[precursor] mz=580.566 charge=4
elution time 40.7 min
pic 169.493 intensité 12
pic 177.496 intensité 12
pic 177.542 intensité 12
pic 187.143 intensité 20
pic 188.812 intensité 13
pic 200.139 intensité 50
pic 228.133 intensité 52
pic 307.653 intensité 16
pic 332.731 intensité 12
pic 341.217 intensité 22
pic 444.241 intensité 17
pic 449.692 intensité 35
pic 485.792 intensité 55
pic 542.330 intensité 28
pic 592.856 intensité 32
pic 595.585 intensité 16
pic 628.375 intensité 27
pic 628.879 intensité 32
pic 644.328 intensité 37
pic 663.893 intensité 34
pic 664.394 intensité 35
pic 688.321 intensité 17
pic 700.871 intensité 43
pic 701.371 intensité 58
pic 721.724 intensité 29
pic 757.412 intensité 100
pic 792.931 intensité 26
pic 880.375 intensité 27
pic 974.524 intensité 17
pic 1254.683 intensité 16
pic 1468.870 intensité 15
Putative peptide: SAGDRYETIAATLGARPTTVLR - fairly high
Modifications: none | Backbone bonds with an ion: 6 of 21 | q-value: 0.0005 | Neutral mass: 2318.235 Da | Stretches of unproven order: S1-T8, G14-R22
Annotated peaks:
y9²⁺ 485.792
y10²⁺ 542.330
y11²⁺ 592.856
y12²⁺ 628.375
y12²⁺ isotope 628.879
y13²⁺ 663.893
y13²⁺ isotope 664.394
b8 880.375

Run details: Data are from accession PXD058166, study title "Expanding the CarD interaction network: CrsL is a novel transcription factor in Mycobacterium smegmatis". Organism of origin: Mycolicibacterium smegmatis. Recorded for this sample: material: cells; genotype: CarD-FLAG; treatment: anhydrotetracycline induction; dose: 1 ng/mL anhydrotetracycline; time: stationary phase (24 h); medium: Middlebrook 7H9 with 0.2% glycerol and 0.05% Tween 80; extract: anti-FLAG immunoprecipitation eluate. Proteins were digested with trypsin. Setup: Orbitrap Fusion Lumos, HCD.